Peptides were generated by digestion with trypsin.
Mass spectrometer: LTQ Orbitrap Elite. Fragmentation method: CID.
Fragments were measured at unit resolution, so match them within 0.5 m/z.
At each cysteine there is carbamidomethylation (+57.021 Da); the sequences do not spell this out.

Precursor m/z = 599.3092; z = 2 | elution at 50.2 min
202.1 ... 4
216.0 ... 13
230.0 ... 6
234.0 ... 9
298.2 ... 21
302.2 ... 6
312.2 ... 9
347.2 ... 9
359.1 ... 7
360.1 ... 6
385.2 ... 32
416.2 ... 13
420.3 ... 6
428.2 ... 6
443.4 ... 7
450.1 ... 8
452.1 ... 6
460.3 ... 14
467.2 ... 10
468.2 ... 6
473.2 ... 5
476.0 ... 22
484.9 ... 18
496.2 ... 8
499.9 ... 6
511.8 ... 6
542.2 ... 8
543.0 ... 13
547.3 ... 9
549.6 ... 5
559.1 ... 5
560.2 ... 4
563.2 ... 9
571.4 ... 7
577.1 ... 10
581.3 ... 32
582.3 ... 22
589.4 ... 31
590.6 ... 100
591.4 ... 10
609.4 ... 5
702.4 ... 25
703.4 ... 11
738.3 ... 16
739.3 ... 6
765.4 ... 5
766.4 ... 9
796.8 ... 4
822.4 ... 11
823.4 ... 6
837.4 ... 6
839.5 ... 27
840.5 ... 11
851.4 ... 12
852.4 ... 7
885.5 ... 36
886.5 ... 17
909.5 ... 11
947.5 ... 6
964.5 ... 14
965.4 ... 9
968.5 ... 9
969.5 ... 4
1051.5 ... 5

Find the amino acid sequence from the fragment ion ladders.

For the precursor at m/z 599.3092 in charge state 2+, the neutral mass is 1196.604 Da.

Starting from water plus a proton (19.018), the y series reads from the C-terminus:
y2 234.0: +215.0 = perhaps K/Q + S, or N + T (order unknown)
y3 347.2: +113.2 = L/I
y4 460.3: +113.1 = L/I
y5 589.4: +129.1 = E
y6 702.4: +113.0 = L/I
y7 839.5: +137.1 = H
y8 968.5: +129.0 = E
Beyond the last y ion, up to the whole peptide (MH+): 229.1 = perhaps D + N, or K/Q + T (order unknown)

b ions, from the N-terminus, starting at a proton (1.007):
b2 230.0: +229.0 = perhaps D + N, or K/Q + T (order unknown)
b3 359.1: +129.1 = E
b4 496.2: +137.1 = H
b5 609.4: +113.2 = L/I
b6 738.3: +128.9 = E
b7 851.4: +113.1 = L/I
b8 964.5: +113.1 = L/I
b9 1051.5: +87.0 = S
The gap from the last b ion to the whole peptide (MH+, less water) is 128.1, which corresponds to K/Q

Sequence with mass gaps: <gap 229.0>EHLELLS(K/Q). L stands for leucine or isoleucine, which have the same mass.

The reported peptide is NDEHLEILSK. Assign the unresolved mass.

Gap 229.0 -> ND (229.070)
Whole peptide: calculated 1196.604 Da, measured 1196.604.

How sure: 0.99
Assignments:
| m/z | ion |
|---|---|
| 202.1 | a2 |
| 230.0 | b2 |
| 234.0 | y2 |
| 347.2 | y3 |
| 359.1 | b3 |
| 420.3 | y7++ |
| 460.3 | y4 |
| 476.0 | y8-H2O++ |
| 484.9 | y8++ |
| 496.2 | b4 |
| 542.2 | y9++ |
| 571.4 | y5-H2O |
| 581.3 | a5 |
| 589.4 | y5 |
| 590.6 | parent-H2O++ |
| 609.4 | b5 |
| 702.4 | y6 |
| 703.4 | y6 13C |
| 738.3 | b6 |
| 739.3 | b6 13C |
| 839.5 | y7 |
| 840.5 | y7 13C |
| 851.4 | b7 |
| 852.4 | b7 13C |
| 947.5 | b8-NH3 |
| 964.5 | b8 |
| 965.4 | b8 13C |
| 968.5 | y8 |
| 969.5 | y8 13C |
| 1051.5 | b9 |